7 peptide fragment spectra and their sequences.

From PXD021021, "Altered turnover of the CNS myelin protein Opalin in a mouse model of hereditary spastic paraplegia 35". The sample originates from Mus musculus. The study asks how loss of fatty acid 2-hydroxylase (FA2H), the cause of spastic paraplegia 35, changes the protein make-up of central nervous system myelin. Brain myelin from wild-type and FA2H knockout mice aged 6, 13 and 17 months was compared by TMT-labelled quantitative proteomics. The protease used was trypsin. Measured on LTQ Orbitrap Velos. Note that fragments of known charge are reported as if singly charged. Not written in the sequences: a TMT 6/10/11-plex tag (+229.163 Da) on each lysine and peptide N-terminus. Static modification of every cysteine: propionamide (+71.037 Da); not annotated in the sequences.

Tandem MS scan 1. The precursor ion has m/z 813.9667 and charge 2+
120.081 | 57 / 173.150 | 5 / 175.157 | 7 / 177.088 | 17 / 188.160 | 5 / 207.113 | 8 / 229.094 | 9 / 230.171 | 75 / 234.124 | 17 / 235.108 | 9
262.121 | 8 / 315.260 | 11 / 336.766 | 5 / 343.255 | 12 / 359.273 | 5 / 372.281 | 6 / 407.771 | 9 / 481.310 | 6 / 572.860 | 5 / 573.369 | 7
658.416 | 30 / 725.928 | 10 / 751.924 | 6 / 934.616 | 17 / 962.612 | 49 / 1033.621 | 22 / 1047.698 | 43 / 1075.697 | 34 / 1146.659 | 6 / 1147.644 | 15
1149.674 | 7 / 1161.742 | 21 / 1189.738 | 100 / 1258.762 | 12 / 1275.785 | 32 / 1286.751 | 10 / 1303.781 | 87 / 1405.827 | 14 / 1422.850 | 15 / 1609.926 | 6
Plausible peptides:
1. LKDFLNNFSA, 99%
PTMs: only the fixed ones
Calculated mass: 1625.9183 Da
Protein: Lysophospholipase D GDPD1 (Gdpd1, Q9CRY7)
Location: 305-314
Order not shown by the fragments: K2-F4, S9-A10
Marked peaks:
177.088: y2+
343.255: b1+
962.612: b4+
1075.697: b5+
1189.738: b6+
1303.781: b7+
725.928: b8++
1286.751: b7-NH3+
315.260: a1+
934.616: a4+
1047.698: a5+
1161.742: a6+
1275.785: a7+
207.113: internal-FS-CO
229.094: internal-NN
234.124: internal-NF-CO
235.108: internal-FS
262.121: internal-NF
120.081: immonium F
230.171: whole tag

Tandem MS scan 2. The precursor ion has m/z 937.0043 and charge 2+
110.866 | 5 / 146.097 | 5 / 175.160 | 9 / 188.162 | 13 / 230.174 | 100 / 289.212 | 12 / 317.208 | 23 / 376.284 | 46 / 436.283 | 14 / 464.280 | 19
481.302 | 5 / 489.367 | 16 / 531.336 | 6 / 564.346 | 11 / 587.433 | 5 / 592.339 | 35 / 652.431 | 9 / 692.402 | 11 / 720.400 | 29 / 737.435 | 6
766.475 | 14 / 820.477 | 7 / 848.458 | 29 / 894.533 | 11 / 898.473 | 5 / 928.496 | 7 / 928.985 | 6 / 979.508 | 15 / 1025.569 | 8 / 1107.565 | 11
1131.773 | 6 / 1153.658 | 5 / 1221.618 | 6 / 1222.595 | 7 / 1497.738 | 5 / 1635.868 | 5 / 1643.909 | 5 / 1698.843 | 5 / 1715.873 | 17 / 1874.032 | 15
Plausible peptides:
1. SFQQQMQNYLK, 99%
PTMs: only the fixed ones
Calculated mass: 1871.9969 Da
Protein: CD63 antigen (Cd63, P41731)
Location: 118-128
Order not shown by the fragments: none
Marked peaks:
376.284: y1+
489.367: y2+
652.431: y3+
766.475: y4+
894.533: y5+
1025.569: y6+
1153.658: y7+
317.208: b1+
464.280: b2+
592.339: b3+
720.400: b4+
848.458: b5+
979.508: b6+
1107.565: b7+
1221.618: b8+
1497.738: b10+
289.212: a1+
436.283: a2+
564.346: a3+
692.402: a4+
928.496: precursor-NH3++
230.174: whole tag

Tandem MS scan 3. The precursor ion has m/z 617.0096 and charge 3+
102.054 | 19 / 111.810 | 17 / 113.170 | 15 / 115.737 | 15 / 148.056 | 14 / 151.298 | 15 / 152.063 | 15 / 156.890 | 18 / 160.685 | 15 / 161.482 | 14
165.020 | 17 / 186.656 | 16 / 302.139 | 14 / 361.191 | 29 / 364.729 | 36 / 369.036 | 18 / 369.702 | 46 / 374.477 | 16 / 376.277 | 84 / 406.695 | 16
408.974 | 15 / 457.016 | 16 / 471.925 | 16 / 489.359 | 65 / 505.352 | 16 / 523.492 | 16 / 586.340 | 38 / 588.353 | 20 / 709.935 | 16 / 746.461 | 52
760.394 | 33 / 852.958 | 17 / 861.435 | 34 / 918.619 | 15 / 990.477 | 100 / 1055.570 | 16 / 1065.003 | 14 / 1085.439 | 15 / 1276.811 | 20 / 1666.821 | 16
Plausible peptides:
1. ELNCTELQELK, 99%
PTMs: only the fixed ones
Calculated mass: 1848.0068 Da
Protein: TBC1 domain family member 24 (Tbc1d24, Q3UUG6)
Location: 26-36
Order not shown by the fragments: E1-N3, Q8-E9
Marked peaks:
376.277: y1+
489.359: y2+
746.461: y4+
586.340: b3+
760.394: b4+
861.435: b5+
990.477: b6+
364.729: y4-H2O++
102.054: immonium E

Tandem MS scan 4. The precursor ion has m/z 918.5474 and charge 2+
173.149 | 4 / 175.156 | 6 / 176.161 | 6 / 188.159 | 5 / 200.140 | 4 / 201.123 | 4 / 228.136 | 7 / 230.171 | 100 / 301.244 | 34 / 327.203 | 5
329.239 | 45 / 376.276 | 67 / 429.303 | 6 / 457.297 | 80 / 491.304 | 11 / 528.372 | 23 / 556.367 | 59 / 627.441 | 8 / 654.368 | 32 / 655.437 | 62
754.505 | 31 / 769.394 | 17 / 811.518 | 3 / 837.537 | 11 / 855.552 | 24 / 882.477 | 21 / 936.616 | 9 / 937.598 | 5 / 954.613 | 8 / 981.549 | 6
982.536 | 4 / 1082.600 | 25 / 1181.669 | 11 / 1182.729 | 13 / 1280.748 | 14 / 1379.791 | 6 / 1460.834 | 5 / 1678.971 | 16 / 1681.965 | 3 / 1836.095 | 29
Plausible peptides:
1. VQVVVTVLDYDK, 99%
PTMs: only the fixed ones
Calculated mass: 1835.0810 Da
Order not shown by the fragments: none
Marked peaks:
376.276: y1+
491.304: y2+
654.368: y3+
769.394: y4+
882.477: y5+
981.549: y6+
1082.600: y7+
1181.669: y8+
1280.748: y9+
1379.791: y10+
329.239: b1+
457.297: b2+
556.367: b3+
655.437: b4+
754.505: b5+
855.552: b6+
954.613: b7+
1182.729: b9+
1460.834: b11+
837.537: b6-H2O+
936.616: b7-H2O+
937.598: b7-NH3+
301.244: a1+
429.303: a2+
528.372: a3+
627.441: a4+
1836.095: precursor+
200.140: internal-QV-CO
201.123: internal-VT
228.136: internal-QV
327.203: internal-QVV
230.171: whole tag

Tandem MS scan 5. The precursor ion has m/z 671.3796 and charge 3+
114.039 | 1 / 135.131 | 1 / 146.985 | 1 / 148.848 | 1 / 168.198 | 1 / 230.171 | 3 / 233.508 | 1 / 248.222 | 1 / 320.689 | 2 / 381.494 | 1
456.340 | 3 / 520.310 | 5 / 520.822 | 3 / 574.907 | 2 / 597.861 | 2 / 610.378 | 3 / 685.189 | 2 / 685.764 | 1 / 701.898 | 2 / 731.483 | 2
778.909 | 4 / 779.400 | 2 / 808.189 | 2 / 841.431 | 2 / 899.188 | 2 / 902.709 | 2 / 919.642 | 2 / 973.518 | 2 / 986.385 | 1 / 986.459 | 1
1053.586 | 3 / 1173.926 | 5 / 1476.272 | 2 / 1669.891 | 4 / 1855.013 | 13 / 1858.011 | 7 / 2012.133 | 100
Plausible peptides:
1. IIPGSRADFSEAYK, 90%
PTMs: only the fixed ones
Calculated mass: 2011.1144 Da
Protein: 2',3'-cyclic-nucleotide 3'-phosphodiesterase (Cnp, P16330)
Location: 88-101
Order not shown by the fragments: P3-D8, F9-E11, A12-K14
Marked peaks:
610.378: y3+
973.518: y6+
778.909: y12++
1669.891: y13+
456.340: b2+
520.310: b8++
2012.133: precursor+
230.171: whole tag

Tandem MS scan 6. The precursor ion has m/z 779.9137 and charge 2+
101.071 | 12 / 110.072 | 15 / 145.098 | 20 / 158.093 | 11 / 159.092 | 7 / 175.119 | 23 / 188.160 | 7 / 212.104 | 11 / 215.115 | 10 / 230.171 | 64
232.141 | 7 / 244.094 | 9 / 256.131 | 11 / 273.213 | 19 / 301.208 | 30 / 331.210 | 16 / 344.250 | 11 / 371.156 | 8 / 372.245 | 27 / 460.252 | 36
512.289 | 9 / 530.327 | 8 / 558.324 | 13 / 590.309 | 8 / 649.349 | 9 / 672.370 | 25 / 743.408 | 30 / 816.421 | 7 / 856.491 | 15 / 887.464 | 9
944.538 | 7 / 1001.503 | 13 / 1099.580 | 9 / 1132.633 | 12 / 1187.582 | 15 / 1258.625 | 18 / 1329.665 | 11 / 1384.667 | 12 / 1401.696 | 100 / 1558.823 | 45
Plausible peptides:
1. AAWNALQDEVGR, 99%
PTMs: only the fixed ones
Calculated mass: 1557.8102 Da
Protein: Optic atrophy 3 protein homolog (Opa3, Q505D7)
Location: 117-128
Order not shown by the fragments: Q7-D8
Marked peaks:
175.119: y1+
232.141: y2+
331.210: y3+
460.252: y4+
816.421: y7+
887.464: y8+
1001.503: y9+
1187.582: y10+
1258.625: y11+
301.208: b1+
372.245: b2+
558.324: b3+
672.370: b4+
743.408: b5+
856.491: b6+
1099.580: b8+
158.093: y1-NH3+
215.115: y2-NH3+
273.213: a1+
344.250: a2+
530.327: a3+
1558.823: precursor+
244.094: internal-QD
101.071: immonium Q
159.092: immonium W
230.171: whole tag

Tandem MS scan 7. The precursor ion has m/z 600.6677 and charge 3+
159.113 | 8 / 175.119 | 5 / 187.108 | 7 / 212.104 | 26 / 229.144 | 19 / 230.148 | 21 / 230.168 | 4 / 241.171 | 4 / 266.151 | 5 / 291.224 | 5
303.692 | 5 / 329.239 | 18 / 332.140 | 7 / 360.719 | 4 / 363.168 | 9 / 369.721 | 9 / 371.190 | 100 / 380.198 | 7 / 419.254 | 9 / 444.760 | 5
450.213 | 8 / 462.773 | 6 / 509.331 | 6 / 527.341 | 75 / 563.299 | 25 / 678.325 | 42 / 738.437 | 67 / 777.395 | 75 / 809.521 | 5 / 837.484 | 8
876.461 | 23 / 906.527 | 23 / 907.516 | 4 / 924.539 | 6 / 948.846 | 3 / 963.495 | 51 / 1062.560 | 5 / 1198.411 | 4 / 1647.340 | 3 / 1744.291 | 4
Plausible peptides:
1. VPTPNVSVVDLTCR, 99%
PTMs: only the fixed ones
Calculated mass: 1798.9814 Da
Order not shown by the fragments: P2-T3, P4-N5, T12-C13
Marked peaks:
175.119: y1+
450.213: y3+
563.299: y4+
678.325: y5+
777.395: y6+
876.461: y7+
963.495: y8+
1062.560: y9+
329.239: b1+
527.341: b3+
738.437: b5+
924.539: b7+
332.140: y2-NH3+
380.198: y6-H2O++
509.331: b3-H2O+
906.527: b7-H2O+
907.516: b7-NH3+
159.113: internal-VS-CO
187.108: internal-VS
212.104: internal-PN